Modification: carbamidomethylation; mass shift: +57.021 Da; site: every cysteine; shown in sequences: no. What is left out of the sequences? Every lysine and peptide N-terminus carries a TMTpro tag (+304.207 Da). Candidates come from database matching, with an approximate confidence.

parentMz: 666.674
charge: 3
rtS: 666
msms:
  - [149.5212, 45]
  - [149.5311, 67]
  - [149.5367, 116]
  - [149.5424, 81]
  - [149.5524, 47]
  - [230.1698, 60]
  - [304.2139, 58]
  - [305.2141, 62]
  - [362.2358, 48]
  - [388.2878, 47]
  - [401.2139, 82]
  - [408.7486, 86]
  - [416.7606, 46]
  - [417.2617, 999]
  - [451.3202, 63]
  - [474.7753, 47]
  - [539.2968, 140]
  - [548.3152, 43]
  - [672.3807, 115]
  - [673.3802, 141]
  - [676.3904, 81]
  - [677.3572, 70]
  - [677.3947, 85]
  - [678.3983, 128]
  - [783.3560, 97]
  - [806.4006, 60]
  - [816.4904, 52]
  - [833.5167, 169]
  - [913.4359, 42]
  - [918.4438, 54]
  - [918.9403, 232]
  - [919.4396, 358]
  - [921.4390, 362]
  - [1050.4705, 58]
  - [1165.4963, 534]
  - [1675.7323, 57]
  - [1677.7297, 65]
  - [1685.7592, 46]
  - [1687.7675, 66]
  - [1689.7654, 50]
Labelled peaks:
* 451.3202 = y1 +K
* 304.2139 = y2^2 +R
* 833.5167 = y4 +PE
* 417.2617 = y4^2
* 474.7753 = y5^2 +D
* 539.2968 = y6^2 +E
* 362.2358 = b1 +G
* 548.3152 = b2 +W
* 677.3572 = b3 +E
* 806.4006 = b4 +E
* 1050.4705 = b6 +DE
* 1165.4963 = b7 +D
* 816.4904 = y4-NH3
* 408.7486 = y4-NH3^2
* 305.2141 = intact tag
Best candidate: GWEEDEDPERK [almost certain]
Bonds covered: 9 of 10
Protein: U4/U6.U5 tri-snRNP-associated protein 1 (SART1, O43290)
Protein's organism: Homo sapiens
Measured neutral mass: 1997.000 Da

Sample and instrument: Material from Homo sapiens was analysed. Enzyme used for proteolysis: trypsin. Instrument: Orbitrap Fusion Lumos (fragmentation by HCD).